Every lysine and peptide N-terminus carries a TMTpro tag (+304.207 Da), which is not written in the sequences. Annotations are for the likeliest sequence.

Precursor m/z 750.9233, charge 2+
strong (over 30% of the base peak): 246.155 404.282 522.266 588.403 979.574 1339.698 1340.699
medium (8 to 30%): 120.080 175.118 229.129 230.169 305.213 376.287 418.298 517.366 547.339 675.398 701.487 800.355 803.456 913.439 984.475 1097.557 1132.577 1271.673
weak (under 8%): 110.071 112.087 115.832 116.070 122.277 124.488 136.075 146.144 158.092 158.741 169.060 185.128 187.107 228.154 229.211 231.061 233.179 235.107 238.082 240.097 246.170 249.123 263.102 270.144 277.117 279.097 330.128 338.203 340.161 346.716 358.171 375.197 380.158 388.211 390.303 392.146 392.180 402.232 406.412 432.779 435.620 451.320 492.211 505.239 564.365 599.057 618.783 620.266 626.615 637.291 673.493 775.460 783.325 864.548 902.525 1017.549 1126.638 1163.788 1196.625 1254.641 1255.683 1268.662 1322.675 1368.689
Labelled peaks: 112.087 imm(R-NH3), 120.080 imm(F), 136.075 imm(Y), 158.092 y1-NH3, 175.118 y1, 185.128 int IA, 229.129 y2-NH3, 235.107 int DF-CO, 246.155 y2, 249.123 int FE-CO, 263.102 int DF, 277.117 int FE, 279.097 int YD, 305.213 tag ion, 358.171 y3-NH3, 375.197 y3, 376.287 a1, 392.146 int DFE, 392.180 int LYD, 404.282 b1, 505.239 y4-NH3, 517.366 b2, 522.266 y4, 588.403 b3, 620.266 y5-NH3, 637.291 y5, 673.493 a4, 701.487 b4, 783.325 y6-NH3, 800.355 y6, 864.548 b5, 913.439 y7, 979.574 b6, 984.475 y8, 1097.557 y9, 1126.638 b7, 1255.683 b8
Suggested sequence: VIALYDFEAR
Probability: 99%
Modified residues: only the fixed ones
Molecular formula: C64[13C]7H110N14[15N]2O19
Precursor error: +0.8 ppm
Share of listed intensity explained: 59%
Protein's organism: Mus musculus
Residues the ladder does not order: none

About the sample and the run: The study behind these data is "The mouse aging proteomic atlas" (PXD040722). Source organism: Mus musculus. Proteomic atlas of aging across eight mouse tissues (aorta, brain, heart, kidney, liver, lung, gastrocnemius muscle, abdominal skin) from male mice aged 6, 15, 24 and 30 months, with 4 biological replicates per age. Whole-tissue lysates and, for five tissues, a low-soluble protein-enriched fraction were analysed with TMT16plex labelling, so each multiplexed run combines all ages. The sample: strain: C57BL/6J; genotype: wild type; mixed in run: ages 6, 15, 24 and 30 months. For digestion, trypsin was used. The instrument was Orbitrap Fusion Lumos.